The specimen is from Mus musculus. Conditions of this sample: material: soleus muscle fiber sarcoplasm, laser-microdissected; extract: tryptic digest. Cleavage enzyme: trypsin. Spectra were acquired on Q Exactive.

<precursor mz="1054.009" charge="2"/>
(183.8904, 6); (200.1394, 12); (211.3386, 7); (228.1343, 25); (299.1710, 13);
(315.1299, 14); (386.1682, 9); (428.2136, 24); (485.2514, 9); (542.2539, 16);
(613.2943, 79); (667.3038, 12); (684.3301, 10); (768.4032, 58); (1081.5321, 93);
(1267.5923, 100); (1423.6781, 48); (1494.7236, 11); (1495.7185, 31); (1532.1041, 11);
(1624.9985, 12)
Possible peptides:
1) (cam)-VAAENAAGVGEPSEPSVFYR, 75%
Measured neutral mass: 2106.003 Da
Ions assigned:
485.2514: y3
768.4032: y6
1081.5321: y9
1267.5923: y11
1423.6781: y13
1494.7236: y14
228.1343: b2
299.1710: b3
428.2136: b4
542.2539: b5
613.2943: b6
684.3301: b7
667.3038: b7-NH3
200.1394: a2
315.1299: int. AEN
386.1682: int. AAEN